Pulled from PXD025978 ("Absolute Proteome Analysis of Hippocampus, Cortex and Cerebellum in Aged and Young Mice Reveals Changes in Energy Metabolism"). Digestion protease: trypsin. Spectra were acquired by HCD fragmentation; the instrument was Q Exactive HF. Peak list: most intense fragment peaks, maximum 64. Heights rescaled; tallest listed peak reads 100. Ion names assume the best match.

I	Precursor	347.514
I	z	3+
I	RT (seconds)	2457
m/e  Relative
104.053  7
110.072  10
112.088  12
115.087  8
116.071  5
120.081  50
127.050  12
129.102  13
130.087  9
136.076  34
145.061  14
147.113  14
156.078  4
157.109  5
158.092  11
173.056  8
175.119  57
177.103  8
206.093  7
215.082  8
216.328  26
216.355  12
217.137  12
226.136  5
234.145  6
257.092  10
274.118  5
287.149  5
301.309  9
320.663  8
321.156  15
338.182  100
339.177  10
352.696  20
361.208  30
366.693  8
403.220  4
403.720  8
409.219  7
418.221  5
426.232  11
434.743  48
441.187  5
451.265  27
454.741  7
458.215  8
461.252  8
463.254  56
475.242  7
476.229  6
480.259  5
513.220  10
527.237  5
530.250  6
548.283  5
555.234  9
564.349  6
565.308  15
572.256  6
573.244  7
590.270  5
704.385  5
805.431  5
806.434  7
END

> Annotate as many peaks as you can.
338.182 (y2), 175.119 (y1), 463.254 (y7++), 120.081 (Imm-F), 434.743 (y6++), 136.076 (Imm-Y), 361.208 (y5++), 451.265 (y3), 352.696 (y5-NH3++), 321.156 (y2-NH3), 565.308 (y4), 145.061 (a2), 112.088 (Imm-R-NH3), 426.232 (y6-NH3++), 158.092 (y1-NH3), 458.215 (b4-H2O), 173.056 (b2), 454.741 (y7-NH3++), 573.244 (b5-NH3), 475.242 (internal GFRN), 572.256 (b5-H2O), 476.229 (b4), 548.283 (y4-NH3), 418.221 (internal FRN), 704.385 (y5-NH3), 590.270 (b5), 157.109 (y1-H2O), 226.136 (y3++)

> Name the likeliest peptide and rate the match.
DGFRNLYR
Posterior probability: 0.99
Competing matches: nothing close

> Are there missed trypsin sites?
Uncut after R4; total 1.

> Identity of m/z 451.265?
The signal at m/z 451.265 is annotated y3: the last 3 residues (LYR), charge 1+.

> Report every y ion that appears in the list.
y1, y2, y3, y4, y5, y6 and y7.